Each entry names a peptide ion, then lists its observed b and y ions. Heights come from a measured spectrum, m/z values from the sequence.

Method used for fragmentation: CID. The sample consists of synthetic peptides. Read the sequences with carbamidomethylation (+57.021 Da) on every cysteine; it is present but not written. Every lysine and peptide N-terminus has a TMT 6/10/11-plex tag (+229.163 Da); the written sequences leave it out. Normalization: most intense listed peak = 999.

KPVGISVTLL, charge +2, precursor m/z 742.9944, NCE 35
477.33,70 [b5++]
520.85,130 [b6++]
570.38,330 [b7++]
587.43,130 [b1]
620.91,999 [b8++]
677.45,350 [b9++]
783.55,20 [b3]
840.57,10 [b4]
898.56,50 [y9]
953.65,50 [b5]
1040.69,20 [b6]
1139.76,40 [b7]
1240.80,20 [b8]

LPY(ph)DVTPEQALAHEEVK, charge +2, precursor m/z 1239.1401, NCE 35
343.25,20 [b1]
376.28,110 [y1]
440.31,10 [b2]
475.34,130 [y2]
604.39,130 [y3]
683.34,20 [b3]
733.43,190 [y4]
740.40,40 [y11++]
790.93,30 [y12++]
798.36,599 [b4]
840.46,30 [y13++]
870.49,390 [y5]
872.93,20 [b13++]
897.43,170 [b5]
897.98,50 [y14++]
937.45,20 [b14++]
941.53,330 [y6]
998.48,150 [b6]
1001.97,90 [b15++]
1019.49,759 [y15++]
1051.51,70 [b16++]
1054.61,180 [y7]
1068.02,619 [y16++]
1095.53,20 [b7]
1125.65,190 [y8]
1224.58,90 [b8]
1253.71,130 [y9]
1352.63,90 [b9]
1382.75,30 [y10]
1423.67,120 [b10]
1479.80,999 [y11]
1536.75,190 [b11]
1580.85,290 [y12]
1607.79,190 [b12]
1679.92,569 [y13]
1744.85,80 [b13]
1794.94,70 [y14]
1873.89,70 [b14]

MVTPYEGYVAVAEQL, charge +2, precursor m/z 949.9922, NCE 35
361.21,67 [b1]
389.20,67 [y3]
460.28,350 [b2]
559.31,133 [y5]
561.33,350 [b3]
630.35,250 [y6]
658.38,33 [b4]
729.41,166 [y7]
821.44,216 [b5]
1007.51,150 [b7]
1078.54,67 [y10]
1170.57,316 [b8]
1269.64,666 [b9]
1338.66,333 [y12]
1340.68,350 [b10]
1439.74,999 [b11]
1510.78,266 [b12]
1538.77,50 [y14]
1639.82,233 [b13]

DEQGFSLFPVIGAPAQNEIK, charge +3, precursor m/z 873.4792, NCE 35
309.70,40 [y3++]
345.20,40 [b1]
366.73,90 [y4++]
376.28,300 [y1]
430.76,20 [y5++]
474.24,120 [b2]
489.36,140 [y2]
514.80,350 [y7++]
550.32,110 [y8++]
578.83,120 [y9++]
602.30,50 [b3]
618.40,110 [y3]
635.37,130 [y10++]
659.32,80 [b4]
684.91,130 [y11++]
732.45,440 [y4]
733.43,350 [y12++]
806.39,130 [b5]
806.97,180 [y13++]
860.50,50 [y5]
863.51,110 [y14++]
893.42,30 [b6]
907.02,20 [y15++]
931.54,30 [y6]
1006.50,150 [b7]
1009.07,100 [y17++]
1028.59,999 [y7]
1073.10,20 [y18++]
1099.63,100 [y8]
1137.62,130 [y19++]
1153.57,470 [b8]
1156.65,240 [y9]
1269.74,50 [y10]
1349.69,100 [b10]
1462.78,80 [b11]
1465.86,50 [y12]
1519.80,30 [b12]
1590.84,190 [b13]

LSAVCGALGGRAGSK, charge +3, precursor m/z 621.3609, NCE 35
188.64,10 [y1++]
343.25,130 [b1]
374.24,10 [y5++]
376.28,130 [y1]
402.75,30 [y6++]
430.29,100 [b2]
431.26,70 [y7++]
463.31,70 [y2]
487.80,60 [y8++]
501.32,140 [b3]
520.33,230 [y3]
523.32,40 [y9++]
551.83,100 [y10++]
591.37,460 [y4]
600.39,300 [b4]
631.85,140 [y11++]
636.36,180 [b11++]
671.88,40 [b12++]
681.38,200 [y12++]
700.39,10 [b13++]
716.90,210 [y13++]
743.90,50 [b14++]
747.47,20 [y5]
760.42,999 [b5]
804.49,20 [y6]
817.44,529 [b6]
861.51,60 [y7]
888.48,200 [b7]
974.59,30 [y8]
1001.57,90 [b8]
1058.59,20 [b9]
1102.65,20 [y10]
1115.61,20 [b10]
1262.68,20 [y11]

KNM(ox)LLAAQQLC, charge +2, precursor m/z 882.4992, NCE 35
292.13,30 [y2]
420.19,30 [y3]
537.84,70 [b5++]
548.25,30 [y4]
573.36,160 [b6++]
587.43,70 [b1]
608.88,160 [b7++]
619.29,40 [y5]
672.91,380 [b8++]
690.32,50 [y6]
701.47,50 [b2]
736.94,999 [b9++]
793.48,929 [b10++]
803.41,50 [y7]
848.51,30 [b3]
961.59,70 [b4]
1074.67,190 [b5]
1145.71,190 [b6]
1177.57,20 [y10]
1216.75,200 [b7]
1344.81,140 [b8]
1472.87,30 [b9]

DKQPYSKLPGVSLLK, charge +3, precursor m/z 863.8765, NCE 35
345.20,22 [b1]
376.28,439 [y1]
415.76,11 [b3++]
464.29,11 [b4++]
471.81,22 [y7++]
489.36,77 [y2]
528.35,11 [y8++]
545.82,33 [b5++]
589.33,33 [b6++]
602.44,66 [y3]
689.48,154 [y4]
702.46,44 [b2]
706.98,66 [y9++]
750.50,77 [y10++]
767.96,560 [b7++]
788.54,55 [y5]
824.51,999 [b8++]
830.51,285 [b3]
832.03,856 [y11++]
845.57,428 [y6]
873.03,22 [b9++]
880.56,99 [y12++]
901.54,77 [b10++]
927.57,66 [b4]
942.62,724 [y7]
944.59,88 [y13++]
951.08,176 [b11++]
994.59,88 [b12++]
1051.13,55 [b13++]
1055.70,55 [y8]
1090.63,44 [b5]
1107.68,88 [b14++]
1123.22,99 [y14++]
1177.66,22 [b6]
1412.96,11 [y9]
1499.99,22 [y10]
1534.92,11 [b7]
1648.00,22 [b8]
1760.11,11 [y12]

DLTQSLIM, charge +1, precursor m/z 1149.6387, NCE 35
345.20,20 [b1]
458.28,50 [b2]
559.33,80 [b3]
687.39,110 [b4]
692.36,10 [y6]
774.42,230 [b5]
805.45,40 [y7]
887.50,519 [b6]
1000.59,999 [b7]

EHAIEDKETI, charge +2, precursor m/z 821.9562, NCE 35
359.21,230 [b1]
405.22,10 [b5++]
496.27,230 [b2]
538.81,50 [y7++]
567.31,330 [b3]
641.36,140 [b7++]
642.85,160 [y9++]
680.39,210 [b4]
705.89,729 [b8++]
719.45,999 [y4]
756.41,300 [b9++]
809.44,170 [b5]
834.48,180 [y5]
924.46,869 [b6]
963.52,280 [y6]
1076.60,290 [y7]
1147.64,250 [y8]
1284.70,280 [y9]

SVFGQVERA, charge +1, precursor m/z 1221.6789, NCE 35
416.27,120 [b2]
474.27,20 [y4]
563.34,210 [b3]
602.33,30 [y5]
620.36,130 [b4]
659.35,60 [y6]
748.42,669 [b5]
806.42,90 [y7]
847.49,519 [b6]
905.48,80 [y8]
976.53,999 [b7]
1132.63,829 [b8]

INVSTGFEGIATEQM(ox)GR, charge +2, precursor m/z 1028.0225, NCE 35
343.25,250 [b1]
457.30,458 [b2]
507.23,166 [y4]
556.37,562 [b3]
627.79,42 [y11++]
636.28,42 [y5]
643.40,458 [b4]
656.30,21 [y12++]
737.32,125 [y6]
744.45,645 [b5]
799.88,42 [y15++]
801.47,250 [b6]
808.36,291 [y7]
856.90,83 [y16++]
921.45,104 [y8]
948.54,416 [b7]
978.47,812 [y9]
1077.58,999 [b8]
1107.51,146 [y10]
1134.60,270 [b9]
1247.68,999 [b10]
1254.58,83 [y11]
1311.60,270 [y12]
1318.72,354 [b11]
1412.65,208 [y13]
1419.77,146 [b12]
1499.68,479 [y14]
1548.81,375 [b13]
1598.75,83 [y15]
1676.87,104 [b14]
1712.79,291 [y16]
1823.90,21 [b15]
1880.93,62 [b16]